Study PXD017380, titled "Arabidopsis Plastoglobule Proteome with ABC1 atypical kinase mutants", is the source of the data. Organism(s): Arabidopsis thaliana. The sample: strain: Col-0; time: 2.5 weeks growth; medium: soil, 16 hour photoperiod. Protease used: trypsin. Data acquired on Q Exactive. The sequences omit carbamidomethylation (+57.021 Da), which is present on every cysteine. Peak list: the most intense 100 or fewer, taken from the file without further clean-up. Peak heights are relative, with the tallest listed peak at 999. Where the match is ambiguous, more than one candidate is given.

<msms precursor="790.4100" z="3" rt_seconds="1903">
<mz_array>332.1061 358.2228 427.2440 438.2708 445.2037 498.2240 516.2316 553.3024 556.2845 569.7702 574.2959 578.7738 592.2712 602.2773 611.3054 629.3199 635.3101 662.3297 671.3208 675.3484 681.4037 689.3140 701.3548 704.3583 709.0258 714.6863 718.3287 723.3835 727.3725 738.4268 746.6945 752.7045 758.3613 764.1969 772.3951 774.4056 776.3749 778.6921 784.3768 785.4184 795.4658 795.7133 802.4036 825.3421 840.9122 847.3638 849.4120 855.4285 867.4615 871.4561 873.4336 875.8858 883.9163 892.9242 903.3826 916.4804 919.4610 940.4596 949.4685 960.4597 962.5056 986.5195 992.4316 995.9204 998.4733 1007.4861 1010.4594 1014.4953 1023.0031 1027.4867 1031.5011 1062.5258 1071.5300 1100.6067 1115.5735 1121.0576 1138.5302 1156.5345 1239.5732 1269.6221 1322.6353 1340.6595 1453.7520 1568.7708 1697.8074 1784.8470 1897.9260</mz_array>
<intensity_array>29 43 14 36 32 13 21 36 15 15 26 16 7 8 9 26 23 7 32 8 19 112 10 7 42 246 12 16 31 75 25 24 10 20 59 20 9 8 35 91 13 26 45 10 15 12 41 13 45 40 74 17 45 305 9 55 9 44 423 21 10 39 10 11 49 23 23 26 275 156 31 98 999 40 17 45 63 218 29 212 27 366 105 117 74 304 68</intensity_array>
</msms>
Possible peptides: unidentified